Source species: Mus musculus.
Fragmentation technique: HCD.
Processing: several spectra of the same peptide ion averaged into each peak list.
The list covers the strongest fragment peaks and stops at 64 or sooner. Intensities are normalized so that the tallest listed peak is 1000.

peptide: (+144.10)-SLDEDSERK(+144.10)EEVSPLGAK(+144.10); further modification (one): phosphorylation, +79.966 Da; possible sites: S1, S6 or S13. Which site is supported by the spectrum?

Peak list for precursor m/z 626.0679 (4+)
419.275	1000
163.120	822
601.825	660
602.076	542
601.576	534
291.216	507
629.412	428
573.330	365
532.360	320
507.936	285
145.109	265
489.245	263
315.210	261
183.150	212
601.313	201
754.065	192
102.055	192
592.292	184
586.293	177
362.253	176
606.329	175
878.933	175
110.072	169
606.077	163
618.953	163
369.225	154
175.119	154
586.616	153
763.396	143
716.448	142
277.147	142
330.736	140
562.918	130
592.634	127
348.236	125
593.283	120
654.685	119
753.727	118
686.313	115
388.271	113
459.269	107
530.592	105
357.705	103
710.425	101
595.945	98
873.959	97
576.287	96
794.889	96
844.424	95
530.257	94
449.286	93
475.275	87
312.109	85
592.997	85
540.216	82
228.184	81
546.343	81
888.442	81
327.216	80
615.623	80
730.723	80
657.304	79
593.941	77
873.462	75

(+144.10)-S(+79.97)LDEDSERK(+144.10)EEVSPLGAK(+144.10), modified at S1. Localization to S1 is in line with b1 at 312.109, y13+++ at 573.330 and y15+++ at 654.685; localization to S6 is not. The ion evidence from b11+++ at 562.918, y13+++ at 573.330 and y6 at 716.448 matches a modified S1 and not a modification on S13.

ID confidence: 0.98
Assigned peaks:
m/z 102.055: Imm-E
m/z 145.109: whole tag
m/z 291.216: y1
m/z 312.109: b1
m/z 315.210: y5++
m/z 327.216: b2-H3PO4
m/z 362.253: y2
m/z 419.275: y3
m/z 532.360: y4
m/z 540.216: b3
m/z 562.918: b11+++
m/z 573.330: y13+++
m/z 595.945: b12+++
m/z 601.576: precursor-H3PO4++++
m/z 601.825: precursor-H3PO4++++ iso1
m/z 602.076: precursor-H3PO4++++ iso2
m/z 629.412: y5
m/z 654.685: y15+++
m/z 657.304: b14+++
m/z 686.313: b5-H3PO4
m/z 716.448: y6
m/z 730.723: y17+++
m/z 794.889: b11-H3PO4++
m/z 844.424: b12-H3PO4++